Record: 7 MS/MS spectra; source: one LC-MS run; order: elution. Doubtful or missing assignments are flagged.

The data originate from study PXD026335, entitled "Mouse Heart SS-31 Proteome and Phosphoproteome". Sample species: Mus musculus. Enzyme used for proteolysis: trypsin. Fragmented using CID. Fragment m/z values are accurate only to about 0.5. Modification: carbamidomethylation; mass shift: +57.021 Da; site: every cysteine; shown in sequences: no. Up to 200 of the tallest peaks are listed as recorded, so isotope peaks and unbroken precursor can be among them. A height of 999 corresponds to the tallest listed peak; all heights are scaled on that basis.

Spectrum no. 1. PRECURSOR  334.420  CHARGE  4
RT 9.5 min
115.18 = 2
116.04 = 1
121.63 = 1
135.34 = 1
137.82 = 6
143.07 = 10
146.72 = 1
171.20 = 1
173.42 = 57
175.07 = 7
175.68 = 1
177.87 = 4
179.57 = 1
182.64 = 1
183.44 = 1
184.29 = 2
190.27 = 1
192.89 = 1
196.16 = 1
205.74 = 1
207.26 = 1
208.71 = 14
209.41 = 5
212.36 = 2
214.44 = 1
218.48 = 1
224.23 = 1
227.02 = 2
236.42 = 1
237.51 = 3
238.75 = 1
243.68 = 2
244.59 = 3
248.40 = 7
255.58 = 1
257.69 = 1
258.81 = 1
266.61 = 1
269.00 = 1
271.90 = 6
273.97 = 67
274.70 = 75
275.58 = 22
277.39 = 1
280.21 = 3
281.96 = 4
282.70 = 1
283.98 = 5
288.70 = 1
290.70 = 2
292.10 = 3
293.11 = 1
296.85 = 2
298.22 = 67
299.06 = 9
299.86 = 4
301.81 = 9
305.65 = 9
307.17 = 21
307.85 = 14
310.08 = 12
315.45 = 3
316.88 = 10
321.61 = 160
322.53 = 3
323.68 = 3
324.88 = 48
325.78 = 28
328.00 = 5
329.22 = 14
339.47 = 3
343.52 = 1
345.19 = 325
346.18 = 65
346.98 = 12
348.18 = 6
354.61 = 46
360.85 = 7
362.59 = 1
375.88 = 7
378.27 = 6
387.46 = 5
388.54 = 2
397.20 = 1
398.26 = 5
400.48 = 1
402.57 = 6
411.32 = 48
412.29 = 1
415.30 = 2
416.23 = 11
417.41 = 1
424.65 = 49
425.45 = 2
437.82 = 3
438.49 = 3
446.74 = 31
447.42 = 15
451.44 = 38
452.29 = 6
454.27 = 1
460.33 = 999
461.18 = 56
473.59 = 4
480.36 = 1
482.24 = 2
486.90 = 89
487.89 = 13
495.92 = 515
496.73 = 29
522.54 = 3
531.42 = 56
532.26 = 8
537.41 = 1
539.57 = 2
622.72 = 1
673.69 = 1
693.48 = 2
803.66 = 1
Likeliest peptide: KKS(ph)HTGEAAAVR (tentative, 50%); or KKSHT(ph)GEAAAVR (tentative, 40%)
Assignments under the best match: [(273.97, "y2"), (298.22, "b9-H3PO4+++"), (345.19, "y3"), (411.32, "b8-H3PO4++"), (424.65, "b7++"), (446.74, "b9-H3PO4++"), (460.33, "b8++"), (486.90, "b9-H2O++ or y5"), (495.92, "b9++")]

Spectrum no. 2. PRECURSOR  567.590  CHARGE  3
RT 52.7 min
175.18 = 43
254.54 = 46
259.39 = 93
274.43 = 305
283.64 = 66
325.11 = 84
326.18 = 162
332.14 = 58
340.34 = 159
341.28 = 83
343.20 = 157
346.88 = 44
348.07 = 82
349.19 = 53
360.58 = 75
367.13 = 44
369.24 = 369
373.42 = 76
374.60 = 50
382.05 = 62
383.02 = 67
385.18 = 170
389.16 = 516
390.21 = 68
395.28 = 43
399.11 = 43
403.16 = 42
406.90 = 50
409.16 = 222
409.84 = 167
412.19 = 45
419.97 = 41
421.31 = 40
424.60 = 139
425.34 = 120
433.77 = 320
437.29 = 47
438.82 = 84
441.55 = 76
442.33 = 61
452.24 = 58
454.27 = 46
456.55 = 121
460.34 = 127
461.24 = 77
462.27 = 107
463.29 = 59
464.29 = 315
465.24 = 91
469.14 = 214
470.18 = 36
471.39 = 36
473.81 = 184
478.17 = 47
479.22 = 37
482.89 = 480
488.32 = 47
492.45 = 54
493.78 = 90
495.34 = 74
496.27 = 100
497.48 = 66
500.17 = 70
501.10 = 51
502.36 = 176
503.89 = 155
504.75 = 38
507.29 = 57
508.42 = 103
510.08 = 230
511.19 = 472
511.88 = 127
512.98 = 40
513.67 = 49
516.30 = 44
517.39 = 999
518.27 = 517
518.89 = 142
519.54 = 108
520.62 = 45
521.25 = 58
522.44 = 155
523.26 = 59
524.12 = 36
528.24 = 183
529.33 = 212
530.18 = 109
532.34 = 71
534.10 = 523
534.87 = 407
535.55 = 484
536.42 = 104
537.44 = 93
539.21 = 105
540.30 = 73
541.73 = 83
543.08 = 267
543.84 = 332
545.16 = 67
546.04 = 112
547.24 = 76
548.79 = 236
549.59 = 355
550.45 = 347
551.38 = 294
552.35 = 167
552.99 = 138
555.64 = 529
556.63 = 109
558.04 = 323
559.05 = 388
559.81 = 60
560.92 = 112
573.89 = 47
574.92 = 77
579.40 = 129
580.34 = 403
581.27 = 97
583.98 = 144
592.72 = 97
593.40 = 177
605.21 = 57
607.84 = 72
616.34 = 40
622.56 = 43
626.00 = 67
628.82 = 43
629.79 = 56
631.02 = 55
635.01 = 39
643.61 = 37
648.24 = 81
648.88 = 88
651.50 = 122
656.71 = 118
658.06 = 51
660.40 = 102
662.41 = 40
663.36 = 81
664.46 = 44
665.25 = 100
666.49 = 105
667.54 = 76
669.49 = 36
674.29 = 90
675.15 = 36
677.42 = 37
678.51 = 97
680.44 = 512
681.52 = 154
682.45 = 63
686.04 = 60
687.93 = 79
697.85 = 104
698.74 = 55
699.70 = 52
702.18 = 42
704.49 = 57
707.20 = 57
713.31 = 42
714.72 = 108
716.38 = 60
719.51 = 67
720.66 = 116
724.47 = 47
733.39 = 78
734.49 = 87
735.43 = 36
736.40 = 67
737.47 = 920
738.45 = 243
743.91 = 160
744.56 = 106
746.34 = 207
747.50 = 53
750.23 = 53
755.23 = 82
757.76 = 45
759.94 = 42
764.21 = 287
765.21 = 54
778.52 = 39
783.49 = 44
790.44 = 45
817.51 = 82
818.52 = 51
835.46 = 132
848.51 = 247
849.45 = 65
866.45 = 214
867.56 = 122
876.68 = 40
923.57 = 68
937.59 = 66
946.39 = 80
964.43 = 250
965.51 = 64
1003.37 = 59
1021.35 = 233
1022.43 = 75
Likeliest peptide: TLS(ph)PTPSAEGYQDVR (fair, 75%); or TLSPT(ph)PSAEGYQDVR (speculative, 15%)
Assignments under the best match: [(175.18, "y1"), (274.43, "y2"), (369.24, "b8-H3PO4++ or y6++"), (389.16, "y3"), (390.21, "y3 13C"), (433.77, "y7++ or b9-H3PO4++"), (482.89, "b9++"), (511.19, "b10++"), (517.39, "y4"), (543.84, "b11-H3PO4++"), (579.40, "b6-H3PO4"), (580.34, "b5"), (581.27, "b5 13C"), (663.36, "y5-NH3"), (664.46, "y5-NH3 13C"), (666.49, "b7-H3PO4"), (677.42, "b6"), (680.44, "y5"), (681.52, "y5 13C"), (737.47, "y6"), (738.45, "y6 13C"), (743.91, "y13++"), (835.46, "b8"), (866.45, "y7"), (867.56, "y7 13C"), (923.57, "b10-H3PO4"), (937.59, "y8"), (964.43, "b9"), (965.51, "b9 13C")]

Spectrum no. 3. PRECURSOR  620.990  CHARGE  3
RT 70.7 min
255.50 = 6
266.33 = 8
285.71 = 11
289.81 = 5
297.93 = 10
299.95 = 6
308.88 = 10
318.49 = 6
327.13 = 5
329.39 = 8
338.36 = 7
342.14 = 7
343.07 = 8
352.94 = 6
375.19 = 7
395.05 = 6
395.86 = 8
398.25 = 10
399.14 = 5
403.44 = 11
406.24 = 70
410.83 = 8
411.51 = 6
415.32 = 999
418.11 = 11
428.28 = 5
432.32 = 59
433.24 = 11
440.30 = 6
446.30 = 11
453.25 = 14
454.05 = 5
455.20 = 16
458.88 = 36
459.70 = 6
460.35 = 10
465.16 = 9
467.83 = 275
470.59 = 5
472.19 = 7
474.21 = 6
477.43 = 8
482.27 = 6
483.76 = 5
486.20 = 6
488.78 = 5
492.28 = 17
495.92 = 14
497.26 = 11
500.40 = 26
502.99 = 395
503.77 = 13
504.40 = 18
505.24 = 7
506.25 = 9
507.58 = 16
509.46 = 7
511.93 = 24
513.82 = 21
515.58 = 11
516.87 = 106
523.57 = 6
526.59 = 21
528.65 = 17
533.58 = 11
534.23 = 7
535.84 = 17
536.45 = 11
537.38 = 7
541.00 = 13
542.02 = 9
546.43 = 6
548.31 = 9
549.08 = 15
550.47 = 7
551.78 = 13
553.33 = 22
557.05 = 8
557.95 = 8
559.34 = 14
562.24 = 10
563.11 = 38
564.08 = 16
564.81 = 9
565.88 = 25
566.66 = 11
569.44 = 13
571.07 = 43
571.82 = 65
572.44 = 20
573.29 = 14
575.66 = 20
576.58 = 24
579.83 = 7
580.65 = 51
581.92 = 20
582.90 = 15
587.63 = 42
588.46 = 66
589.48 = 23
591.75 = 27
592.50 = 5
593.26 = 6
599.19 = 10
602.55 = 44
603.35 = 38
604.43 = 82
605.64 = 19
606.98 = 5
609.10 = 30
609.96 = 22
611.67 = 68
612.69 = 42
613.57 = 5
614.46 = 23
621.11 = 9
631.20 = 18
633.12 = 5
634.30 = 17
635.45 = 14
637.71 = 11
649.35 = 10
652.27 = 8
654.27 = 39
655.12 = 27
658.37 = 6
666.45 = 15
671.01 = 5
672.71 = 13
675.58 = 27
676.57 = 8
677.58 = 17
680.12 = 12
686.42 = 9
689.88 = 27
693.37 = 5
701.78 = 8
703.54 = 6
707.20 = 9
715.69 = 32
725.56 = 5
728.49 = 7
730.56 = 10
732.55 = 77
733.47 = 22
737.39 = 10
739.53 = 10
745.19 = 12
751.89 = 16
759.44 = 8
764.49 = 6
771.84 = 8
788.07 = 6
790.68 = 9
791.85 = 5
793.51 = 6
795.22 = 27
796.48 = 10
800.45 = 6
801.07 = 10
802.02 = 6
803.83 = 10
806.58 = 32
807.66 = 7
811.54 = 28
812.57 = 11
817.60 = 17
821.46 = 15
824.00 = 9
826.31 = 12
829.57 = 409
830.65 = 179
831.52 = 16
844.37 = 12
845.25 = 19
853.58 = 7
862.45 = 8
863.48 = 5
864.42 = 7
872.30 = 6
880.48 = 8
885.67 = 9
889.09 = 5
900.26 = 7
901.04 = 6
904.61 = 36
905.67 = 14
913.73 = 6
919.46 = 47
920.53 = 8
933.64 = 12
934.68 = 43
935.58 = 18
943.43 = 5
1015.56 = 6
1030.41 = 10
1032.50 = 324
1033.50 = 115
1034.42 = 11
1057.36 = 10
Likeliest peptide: VKS(ph)PLGAEGIPGATAGLSR (firm, 99%)
Assignments: [(415.32, "y9++"), (432.32, "y4"), (433.24, "y4 13C"), (467.83, "b10-H3PO4++"), (500.40, "y11++"), (502.99, "y5"), (516.87, "b10++"), (580.65, "b13-H3PO4++"), (604.43, "y6"), (675.58, "y7"), (676.57, "y7 13C"), (732.55, "y8"), (795.22, "b18-H3PO4++"), (829.57, "y9"), (830.65, "y9 13C"), (919.46, "b9"), (920.53, "b9 13C"), (934.68, "b10-H3PO4"), (935.58, "b10-H3PO4 13C"), (1032.50, "b10"), (1033.50, "b10 13C")]

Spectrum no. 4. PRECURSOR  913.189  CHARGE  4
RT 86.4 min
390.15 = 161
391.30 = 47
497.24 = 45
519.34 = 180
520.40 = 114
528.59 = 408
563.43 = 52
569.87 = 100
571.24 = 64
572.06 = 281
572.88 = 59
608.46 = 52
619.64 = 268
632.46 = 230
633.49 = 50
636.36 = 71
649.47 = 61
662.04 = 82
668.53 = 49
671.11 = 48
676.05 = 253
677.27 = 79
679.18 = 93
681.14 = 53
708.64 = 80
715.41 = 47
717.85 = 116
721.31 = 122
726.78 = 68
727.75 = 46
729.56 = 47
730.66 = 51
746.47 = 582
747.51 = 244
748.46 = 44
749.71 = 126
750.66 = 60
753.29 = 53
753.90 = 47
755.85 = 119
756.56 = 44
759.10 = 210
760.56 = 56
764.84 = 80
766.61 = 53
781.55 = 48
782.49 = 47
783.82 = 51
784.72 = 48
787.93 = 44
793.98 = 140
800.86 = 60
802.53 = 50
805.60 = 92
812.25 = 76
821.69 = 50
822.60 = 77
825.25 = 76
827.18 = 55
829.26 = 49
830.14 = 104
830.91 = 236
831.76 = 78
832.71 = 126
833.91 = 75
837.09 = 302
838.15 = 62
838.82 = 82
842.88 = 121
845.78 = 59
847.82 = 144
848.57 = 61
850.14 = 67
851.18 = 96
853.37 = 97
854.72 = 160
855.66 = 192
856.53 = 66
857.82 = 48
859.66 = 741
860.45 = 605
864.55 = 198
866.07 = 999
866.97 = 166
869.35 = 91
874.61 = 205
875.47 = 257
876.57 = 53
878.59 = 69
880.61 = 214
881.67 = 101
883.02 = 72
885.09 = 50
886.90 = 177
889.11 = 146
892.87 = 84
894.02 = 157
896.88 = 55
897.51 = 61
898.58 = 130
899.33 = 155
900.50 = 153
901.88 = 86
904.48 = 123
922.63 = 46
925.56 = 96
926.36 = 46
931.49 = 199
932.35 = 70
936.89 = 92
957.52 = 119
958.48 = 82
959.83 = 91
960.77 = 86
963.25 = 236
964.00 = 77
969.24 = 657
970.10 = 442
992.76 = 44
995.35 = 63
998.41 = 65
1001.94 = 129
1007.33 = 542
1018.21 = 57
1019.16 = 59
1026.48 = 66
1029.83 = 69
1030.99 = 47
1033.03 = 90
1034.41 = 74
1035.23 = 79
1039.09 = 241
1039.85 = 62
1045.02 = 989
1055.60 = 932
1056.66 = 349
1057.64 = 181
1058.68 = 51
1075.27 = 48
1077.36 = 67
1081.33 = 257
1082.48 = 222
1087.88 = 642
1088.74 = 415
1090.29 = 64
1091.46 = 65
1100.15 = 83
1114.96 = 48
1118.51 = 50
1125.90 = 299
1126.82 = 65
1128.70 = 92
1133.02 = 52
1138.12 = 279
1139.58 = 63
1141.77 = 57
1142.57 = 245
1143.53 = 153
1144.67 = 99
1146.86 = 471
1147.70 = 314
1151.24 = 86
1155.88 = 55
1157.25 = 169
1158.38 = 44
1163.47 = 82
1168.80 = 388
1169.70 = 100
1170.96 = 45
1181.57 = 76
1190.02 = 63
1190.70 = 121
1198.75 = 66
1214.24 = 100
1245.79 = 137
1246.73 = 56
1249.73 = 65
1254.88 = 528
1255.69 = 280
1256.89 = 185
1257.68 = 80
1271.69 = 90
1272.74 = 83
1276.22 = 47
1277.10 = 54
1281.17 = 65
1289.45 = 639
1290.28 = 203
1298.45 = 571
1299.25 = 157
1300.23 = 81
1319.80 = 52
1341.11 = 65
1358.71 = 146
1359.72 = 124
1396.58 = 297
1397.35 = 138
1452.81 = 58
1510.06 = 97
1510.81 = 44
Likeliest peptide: KRNSLES(ph)QDVLTNQEDGPSISESPVLNIENEK (tentative, 40%); or KRNS(ph)LESQDVLTNQEDGPSISESPVLNIENEK (tentative, 40%); or KRNSLESQDVLTNQEDGPS(ph)ISESPVLNIENEK (speculative, 10%); or KRNSLESQDVLT(ph)NQEDGPSISESPVLNIENEK (speculative, 5%)
Assignments under the best match: [(390.15, "y3"), (391.30, "y3 13C"), (519.34, "y4"), (528.59, "y9++"), (569.87, "b9++"), (632.46, "y5"), (633.49, "y5 13C"), (676.05, "b11++"), (746.47, "y6"), (747.51, "y6 13C"), (837.09, "b22+++"), (859.66, "y7"), (866.07, "b23+++"), (889.11, "prec-H3PO4++++"), (925.56, "b8-H3PO4"), (969.24, "b26+++ or b16++"), (1055.60, "y9"), (1056.66, "y9 13C"), (1087.88, "b29+++"), (1100.15, "y20++"), (1139.58, "b10-H3PO4"), (1142.57, "y10"), (1143.53, "y10 13C"), (1146.86, "b20++"), (1254.88, "b22++"), (1271.69, "y11"), (1272.74, "y11 13C"), (1298.45, "b23++"), (1358.71, "y12"), (1359.72, "y12 13C"), (1510.06, "b27++")]

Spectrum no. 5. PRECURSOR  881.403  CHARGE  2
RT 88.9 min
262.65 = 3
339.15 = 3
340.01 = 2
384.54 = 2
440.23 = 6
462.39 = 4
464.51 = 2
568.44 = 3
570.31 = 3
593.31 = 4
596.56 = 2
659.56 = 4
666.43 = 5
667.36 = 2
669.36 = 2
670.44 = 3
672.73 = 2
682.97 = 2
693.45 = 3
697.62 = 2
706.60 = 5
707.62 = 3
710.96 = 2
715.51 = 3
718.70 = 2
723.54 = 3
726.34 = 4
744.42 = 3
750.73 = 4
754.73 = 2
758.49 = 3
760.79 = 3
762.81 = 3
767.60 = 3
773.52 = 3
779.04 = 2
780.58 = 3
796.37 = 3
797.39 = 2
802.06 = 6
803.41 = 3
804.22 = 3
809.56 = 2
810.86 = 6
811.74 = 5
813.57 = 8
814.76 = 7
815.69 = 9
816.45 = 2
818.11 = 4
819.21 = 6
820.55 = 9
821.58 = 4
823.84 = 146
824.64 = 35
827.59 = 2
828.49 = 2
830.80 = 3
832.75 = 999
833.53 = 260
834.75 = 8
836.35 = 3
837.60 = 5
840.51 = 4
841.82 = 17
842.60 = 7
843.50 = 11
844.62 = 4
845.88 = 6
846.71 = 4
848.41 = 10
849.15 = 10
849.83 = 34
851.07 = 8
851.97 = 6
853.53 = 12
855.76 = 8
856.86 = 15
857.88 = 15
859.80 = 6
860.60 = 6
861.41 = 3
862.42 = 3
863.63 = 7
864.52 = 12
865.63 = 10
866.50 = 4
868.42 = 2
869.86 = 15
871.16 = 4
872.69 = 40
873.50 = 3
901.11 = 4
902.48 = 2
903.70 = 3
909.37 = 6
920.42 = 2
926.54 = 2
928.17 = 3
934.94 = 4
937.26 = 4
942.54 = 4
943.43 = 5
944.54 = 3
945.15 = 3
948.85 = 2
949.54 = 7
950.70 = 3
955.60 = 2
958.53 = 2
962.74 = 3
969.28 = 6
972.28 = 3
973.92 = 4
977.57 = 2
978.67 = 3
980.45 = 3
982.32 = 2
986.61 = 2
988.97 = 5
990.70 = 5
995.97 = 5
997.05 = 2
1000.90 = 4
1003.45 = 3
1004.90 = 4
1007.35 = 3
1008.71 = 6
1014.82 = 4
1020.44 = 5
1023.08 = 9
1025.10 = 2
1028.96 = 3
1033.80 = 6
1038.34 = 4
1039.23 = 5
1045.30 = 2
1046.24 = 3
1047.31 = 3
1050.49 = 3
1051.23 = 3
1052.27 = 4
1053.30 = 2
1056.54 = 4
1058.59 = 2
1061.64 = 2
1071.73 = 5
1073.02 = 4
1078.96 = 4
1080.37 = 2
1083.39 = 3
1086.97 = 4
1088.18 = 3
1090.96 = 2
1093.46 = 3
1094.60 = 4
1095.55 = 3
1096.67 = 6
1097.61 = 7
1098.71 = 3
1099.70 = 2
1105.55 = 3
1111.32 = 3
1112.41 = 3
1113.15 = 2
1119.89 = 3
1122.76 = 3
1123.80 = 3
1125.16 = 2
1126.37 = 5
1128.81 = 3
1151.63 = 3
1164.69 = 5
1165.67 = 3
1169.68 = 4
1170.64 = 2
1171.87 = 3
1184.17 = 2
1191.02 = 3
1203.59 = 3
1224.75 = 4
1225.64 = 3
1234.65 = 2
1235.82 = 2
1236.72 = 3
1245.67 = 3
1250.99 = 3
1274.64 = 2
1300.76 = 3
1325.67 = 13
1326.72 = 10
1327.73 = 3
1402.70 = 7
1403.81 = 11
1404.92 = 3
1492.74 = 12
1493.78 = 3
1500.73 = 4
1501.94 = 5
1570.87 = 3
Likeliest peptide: none found

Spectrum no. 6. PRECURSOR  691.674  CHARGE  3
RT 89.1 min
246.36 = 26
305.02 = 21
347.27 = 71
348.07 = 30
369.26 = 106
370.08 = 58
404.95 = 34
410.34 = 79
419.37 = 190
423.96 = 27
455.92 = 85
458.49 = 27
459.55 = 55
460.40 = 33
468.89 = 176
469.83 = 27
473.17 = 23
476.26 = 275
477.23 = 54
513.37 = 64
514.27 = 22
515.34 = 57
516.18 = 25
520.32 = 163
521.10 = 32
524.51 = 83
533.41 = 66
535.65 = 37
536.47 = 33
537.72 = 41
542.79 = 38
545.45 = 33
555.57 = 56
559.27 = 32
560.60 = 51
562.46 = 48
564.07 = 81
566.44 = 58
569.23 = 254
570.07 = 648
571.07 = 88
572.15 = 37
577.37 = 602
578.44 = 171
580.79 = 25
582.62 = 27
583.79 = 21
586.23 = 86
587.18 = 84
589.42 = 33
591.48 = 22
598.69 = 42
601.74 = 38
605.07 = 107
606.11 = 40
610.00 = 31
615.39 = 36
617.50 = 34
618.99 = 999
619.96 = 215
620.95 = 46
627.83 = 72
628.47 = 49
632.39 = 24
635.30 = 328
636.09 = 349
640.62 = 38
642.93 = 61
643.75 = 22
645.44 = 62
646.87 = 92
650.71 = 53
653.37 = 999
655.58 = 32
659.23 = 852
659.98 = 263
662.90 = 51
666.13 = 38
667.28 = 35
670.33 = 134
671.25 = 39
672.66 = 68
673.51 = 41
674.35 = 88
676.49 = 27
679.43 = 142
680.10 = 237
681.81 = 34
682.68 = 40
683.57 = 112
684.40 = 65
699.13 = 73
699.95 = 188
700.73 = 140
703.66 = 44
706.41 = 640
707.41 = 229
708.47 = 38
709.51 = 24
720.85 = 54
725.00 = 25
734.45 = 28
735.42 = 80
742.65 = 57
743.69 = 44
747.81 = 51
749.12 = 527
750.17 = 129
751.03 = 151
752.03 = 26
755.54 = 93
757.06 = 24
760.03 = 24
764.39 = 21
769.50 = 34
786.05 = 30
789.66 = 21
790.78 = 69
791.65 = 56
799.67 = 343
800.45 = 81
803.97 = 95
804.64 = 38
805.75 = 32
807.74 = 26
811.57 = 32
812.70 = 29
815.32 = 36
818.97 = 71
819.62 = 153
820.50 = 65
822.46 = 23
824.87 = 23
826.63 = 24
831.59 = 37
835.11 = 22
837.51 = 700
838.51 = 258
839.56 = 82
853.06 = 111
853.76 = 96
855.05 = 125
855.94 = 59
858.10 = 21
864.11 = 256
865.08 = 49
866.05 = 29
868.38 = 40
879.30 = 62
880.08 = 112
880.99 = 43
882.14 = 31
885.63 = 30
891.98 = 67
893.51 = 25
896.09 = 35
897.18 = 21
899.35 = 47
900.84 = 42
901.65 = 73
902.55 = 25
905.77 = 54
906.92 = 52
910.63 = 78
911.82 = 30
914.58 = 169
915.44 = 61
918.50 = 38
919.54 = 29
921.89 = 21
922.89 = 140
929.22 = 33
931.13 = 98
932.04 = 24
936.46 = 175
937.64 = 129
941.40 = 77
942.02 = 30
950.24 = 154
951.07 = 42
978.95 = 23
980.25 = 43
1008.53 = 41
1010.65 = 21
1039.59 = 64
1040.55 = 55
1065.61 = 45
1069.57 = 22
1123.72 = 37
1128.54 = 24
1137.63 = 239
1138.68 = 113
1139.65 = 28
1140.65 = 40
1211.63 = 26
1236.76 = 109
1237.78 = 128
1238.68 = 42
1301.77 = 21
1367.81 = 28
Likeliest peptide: LVRPLYS(ph)VEVMETETAR (firm, 99%)
Assignments: [(347.27, "y3"), (369.26, "b3"), (419.37, "y7++"), (468.89, "y8++"), (476.26, "y4"), (477.23, "y4 13C"), (520.32, "b9-H3PO4++"), (570.07, "b10-H3PO4++"), (577.37, "y5"), (578.44, "y5 13C"), (618.99, "b10++"), (635.30, "b11-H3PO4++"), (659.23, "prec-H3PO4+++"), (699.95, "b12-H3PO4++"), (706.41, "y6"), (707.41, "y6 13C"), (749.12, "b12++"), (755.54, "y13-H3PO4++"), (799.67, "b13++"), (803.97, "y14-H3PO4++"), (811.57, "b7-H3PO4"), (837.51, "y7"), (838.51, "y7 13C"), (853.06, "y14++"), (855.05, "b14-H2O++"), (864.11, "b14++"), (910.63, "b8-H3PO4"), (911.82, "b8-H3PO4 13C"), (914.58, "b15++"), (931.13, "y15++"), (936.46, "y8"), (937.64, "y8 13C"), (950.24, "b16++"), (1008.53, "b8"), (1065.61, "y9"), (1137.63, "b9"), (1236.76, "b10"), (1367.81, "b11")]

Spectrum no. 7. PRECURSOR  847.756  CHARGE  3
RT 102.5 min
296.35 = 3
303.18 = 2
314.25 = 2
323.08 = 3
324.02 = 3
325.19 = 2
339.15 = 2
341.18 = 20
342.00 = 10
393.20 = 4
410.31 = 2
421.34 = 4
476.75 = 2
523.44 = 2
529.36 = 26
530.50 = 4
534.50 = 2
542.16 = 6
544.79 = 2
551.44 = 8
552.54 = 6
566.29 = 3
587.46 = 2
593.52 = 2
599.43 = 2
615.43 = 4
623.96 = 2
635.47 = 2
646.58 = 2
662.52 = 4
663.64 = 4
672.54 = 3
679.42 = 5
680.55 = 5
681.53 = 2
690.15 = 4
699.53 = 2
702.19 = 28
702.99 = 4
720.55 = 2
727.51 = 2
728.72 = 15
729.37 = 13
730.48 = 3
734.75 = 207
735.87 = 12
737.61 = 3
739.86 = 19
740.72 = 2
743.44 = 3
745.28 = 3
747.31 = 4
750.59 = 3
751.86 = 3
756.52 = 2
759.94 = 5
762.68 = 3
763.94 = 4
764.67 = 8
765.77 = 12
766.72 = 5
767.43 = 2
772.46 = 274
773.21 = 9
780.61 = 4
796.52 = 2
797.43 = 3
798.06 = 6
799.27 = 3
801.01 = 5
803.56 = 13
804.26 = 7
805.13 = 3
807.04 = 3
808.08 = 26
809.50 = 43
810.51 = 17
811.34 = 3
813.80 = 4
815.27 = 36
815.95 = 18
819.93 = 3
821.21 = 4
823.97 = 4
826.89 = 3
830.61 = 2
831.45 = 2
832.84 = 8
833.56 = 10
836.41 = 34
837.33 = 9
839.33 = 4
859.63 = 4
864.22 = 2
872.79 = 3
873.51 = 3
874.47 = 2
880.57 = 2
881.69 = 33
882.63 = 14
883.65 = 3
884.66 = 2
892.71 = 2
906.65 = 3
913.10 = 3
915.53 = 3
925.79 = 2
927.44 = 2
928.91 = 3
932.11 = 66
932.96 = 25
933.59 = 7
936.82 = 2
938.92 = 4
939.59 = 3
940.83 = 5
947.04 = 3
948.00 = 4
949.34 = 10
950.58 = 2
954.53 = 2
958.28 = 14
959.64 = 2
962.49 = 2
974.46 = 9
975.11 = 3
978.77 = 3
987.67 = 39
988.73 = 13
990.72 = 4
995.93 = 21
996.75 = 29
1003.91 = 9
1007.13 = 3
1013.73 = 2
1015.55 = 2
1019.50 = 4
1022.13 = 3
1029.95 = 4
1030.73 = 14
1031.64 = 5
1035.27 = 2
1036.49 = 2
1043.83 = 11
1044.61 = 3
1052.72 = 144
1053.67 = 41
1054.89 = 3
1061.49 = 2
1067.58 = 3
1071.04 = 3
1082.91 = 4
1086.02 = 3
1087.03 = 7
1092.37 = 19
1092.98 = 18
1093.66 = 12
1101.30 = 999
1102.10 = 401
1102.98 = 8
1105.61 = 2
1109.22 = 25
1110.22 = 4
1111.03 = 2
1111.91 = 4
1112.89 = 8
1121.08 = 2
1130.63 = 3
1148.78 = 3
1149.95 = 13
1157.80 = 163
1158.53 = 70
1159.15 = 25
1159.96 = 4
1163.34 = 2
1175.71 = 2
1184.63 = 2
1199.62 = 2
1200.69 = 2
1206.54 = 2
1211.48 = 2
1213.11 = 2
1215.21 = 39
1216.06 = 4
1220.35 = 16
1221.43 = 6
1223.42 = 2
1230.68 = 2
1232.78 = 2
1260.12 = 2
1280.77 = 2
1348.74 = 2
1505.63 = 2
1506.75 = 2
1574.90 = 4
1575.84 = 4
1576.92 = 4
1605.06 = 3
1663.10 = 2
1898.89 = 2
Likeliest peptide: INLPIQTFSALNFRETS(ph)PEQR (fair, 80%); or INLPIQTFSALNFRET(ph)SPEQR (speculative, 5%)
Assignments under the best match: [(341.18, "b3"), (529.36, "y4"), (530.50, "y4 13C"), (702.19, "y17+++"), (734.75, "y18+++"), (772.46, "y19+++"), (808.08, "y13++"), (815.27, "prec-H3PO4+++"), (881.69, "y14++"), (932.11, "y15++"), (995.93, "y16++"), (1052.72, "y17++"), (1101.30, "y18++"), (1157.80, "y19++")]